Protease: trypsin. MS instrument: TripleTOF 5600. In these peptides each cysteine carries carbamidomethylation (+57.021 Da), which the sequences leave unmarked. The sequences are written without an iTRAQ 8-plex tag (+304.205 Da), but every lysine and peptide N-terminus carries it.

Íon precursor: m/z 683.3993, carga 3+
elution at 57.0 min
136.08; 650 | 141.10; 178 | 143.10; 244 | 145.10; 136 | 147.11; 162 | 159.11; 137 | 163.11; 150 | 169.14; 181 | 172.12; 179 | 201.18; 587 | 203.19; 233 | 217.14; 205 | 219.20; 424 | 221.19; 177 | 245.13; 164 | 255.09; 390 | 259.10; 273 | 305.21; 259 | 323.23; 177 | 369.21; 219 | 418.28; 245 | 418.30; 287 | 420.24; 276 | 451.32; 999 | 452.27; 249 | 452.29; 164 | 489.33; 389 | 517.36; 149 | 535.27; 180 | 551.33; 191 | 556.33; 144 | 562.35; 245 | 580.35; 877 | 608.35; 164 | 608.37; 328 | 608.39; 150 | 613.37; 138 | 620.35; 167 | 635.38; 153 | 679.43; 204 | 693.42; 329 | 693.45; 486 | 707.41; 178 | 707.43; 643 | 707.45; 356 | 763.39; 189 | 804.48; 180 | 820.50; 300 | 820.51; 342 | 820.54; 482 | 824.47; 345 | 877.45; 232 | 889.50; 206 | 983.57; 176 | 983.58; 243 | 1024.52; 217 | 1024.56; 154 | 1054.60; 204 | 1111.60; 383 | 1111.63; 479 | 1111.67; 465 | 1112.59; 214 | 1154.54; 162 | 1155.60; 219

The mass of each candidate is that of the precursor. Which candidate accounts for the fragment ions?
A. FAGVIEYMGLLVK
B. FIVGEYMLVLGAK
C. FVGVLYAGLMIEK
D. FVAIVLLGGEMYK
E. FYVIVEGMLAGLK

C - FVGVLYAGLMIEK. Matched b and y ions: 2 for A, 2 for B, 9 for C, 2 for D and 2 for E.

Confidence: 99%
Peak annotations:
451.32 → y1+
580.35 → y2+
693.45 → y3+
452.29 → b1+
608.37 → b3+
707.43 → b4+
820.51 → b5+
983.58 → b6+
1111.63 → b8+
562.35 → y2-H2O+
136.08 → immonium Y
305.21 → tag ion